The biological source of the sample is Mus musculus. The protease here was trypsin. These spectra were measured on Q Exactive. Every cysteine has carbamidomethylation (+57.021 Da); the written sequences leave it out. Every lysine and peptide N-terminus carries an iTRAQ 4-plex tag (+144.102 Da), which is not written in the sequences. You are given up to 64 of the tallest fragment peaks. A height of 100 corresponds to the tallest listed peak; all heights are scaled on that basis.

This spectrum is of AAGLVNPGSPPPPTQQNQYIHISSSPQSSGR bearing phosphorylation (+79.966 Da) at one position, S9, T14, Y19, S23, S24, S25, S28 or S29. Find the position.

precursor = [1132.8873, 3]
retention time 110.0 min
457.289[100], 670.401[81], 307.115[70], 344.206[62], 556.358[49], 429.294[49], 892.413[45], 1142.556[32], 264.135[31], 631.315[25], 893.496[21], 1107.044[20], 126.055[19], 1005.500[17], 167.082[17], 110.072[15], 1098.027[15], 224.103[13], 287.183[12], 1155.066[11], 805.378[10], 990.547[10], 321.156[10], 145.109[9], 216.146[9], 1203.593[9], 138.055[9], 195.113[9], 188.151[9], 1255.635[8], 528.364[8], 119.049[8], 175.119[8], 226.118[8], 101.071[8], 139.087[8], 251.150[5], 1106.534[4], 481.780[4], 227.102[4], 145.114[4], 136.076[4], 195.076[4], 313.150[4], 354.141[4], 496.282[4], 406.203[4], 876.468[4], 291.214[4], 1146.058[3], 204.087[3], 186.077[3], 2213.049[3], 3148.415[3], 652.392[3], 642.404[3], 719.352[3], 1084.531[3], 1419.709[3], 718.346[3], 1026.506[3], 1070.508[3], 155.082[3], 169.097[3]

The modification is on S9: AAGLVNPGS[Phospho]PPPPTQQNQYIHISSSPQSSGR. When tested against y20^2 at 1106.534, y21^2 at 1155.066 and y22^2 at 1203.593, the placement at S9 holds and the placement at T14 does not. Compatible with y20^2 at 1106.534, y21^2 at 1155.066 and y22^2 at 1203.593: S9. Not compatible: Y19. y9 at 892.413, y10 at 1005.500 and y11 at 1142.556 can be matched with the modification on S9, but not with it on S23.

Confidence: very strong
Ions assigned:
m/z 457.29: b4
m/z 670.40: b6
m/z 344.21: b3
m/z 556.36: b5
m/z 429.29: a4
m/z 892.41: y9
m/z 1142.56: y11
m/z 631.32: y6
m/z 893.50: b9-98
m/z 1005.50: y10
m/z 110.07: imm(H)
m/z 1098.03: y20-17^2
m/z 287.18: b2
m/z 1155.07: y21^2
m/z 805.38: y8
m/z 990.55: b10-98
m/z 145.11: cleaved tag
m/z 216.15: b1
m/z 1203.59: y22^2
m/z 195.11: PP internal
m/z 188.15: a1
m/z 1255.64: y12
m/z 528.36: a5
m/z 175.12: y1
m/z 226.12: PQ internal
m/z 101.07: imm(Q)
m/z 251.15: IH internal
m/z 1106.53: y20^2
m/z 136.08: imm(Y)
m/z 313.15: SPQ internal
m/z 406.20: y4
m/z 1146.06: y21-18^2
m/z 652.39: b6-18
m/z 642.40: a6
m/z 718.35: y7
m/z 1070.51: b10-18
m/z 155.08: PG internal